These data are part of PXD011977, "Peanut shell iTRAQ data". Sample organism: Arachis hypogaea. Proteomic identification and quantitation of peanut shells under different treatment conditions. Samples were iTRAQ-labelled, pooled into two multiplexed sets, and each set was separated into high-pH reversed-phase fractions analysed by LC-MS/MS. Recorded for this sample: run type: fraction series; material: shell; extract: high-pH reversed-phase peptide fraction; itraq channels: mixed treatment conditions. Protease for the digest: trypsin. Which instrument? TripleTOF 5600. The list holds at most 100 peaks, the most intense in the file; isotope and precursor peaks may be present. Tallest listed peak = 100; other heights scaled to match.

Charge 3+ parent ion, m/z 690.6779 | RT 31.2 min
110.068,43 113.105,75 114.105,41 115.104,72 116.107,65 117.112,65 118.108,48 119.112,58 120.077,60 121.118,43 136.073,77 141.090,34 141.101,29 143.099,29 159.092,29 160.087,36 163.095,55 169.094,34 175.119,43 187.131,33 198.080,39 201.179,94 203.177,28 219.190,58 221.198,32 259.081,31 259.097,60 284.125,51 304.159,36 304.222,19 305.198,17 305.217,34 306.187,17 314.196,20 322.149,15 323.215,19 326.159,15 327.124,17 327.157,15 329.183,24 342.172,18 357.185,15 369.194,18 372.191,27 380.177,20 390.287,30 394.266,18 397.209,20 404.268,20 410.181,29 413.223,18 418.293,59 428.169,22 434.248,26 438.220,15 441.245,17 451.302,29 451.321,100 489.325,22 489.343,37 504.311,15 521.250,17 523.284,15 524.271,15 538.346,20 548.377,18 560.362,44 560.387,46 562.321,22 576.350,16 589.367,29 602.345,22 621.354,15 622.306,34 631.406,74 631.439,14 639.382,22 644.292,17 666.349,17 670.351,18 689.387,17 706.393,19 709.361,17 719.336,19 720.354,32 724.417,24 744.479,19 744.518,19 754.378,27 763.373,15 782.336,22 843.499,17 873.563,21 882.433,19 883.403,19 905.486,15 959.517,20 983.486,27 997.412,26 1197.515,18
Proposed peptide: (+304.21)-LAAAIEAENTC(+57.02)TSQMR [90%]
PTMs: an iTRAQ 8-plex tag on the N-terminus and carbamidomethylation on C11
Molecular formula: C77[13C]7H144N25[15N]O30S2
Calculated mass: 2069.0188 Da
Error: -3.4 ppm
Bond coverage: 11 of 15
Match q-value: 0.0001
Neutral mass: 2069.012 Da
Order taken from the database: A7-E8, N9-T10, S13-M15
Peaks accounted for: 175.119 = y1; 521.250 = y4; 622.306 = y5; 782.336 = y6; 997.412 = y8; 1197.515 = y10; 418.293 = b1; 489.325 = b2; 560.362 = b3; 631.406 = b4; 744.479 = b5; 113.105 = tag reporter; 114.105 = tag reporter; 115.104 = tag reporter; 116.107 = tag reporter; 117.112 = tag reporter; 118.108 = tag reporter; 119.112 = tag reporter; 121.118 = tag reporter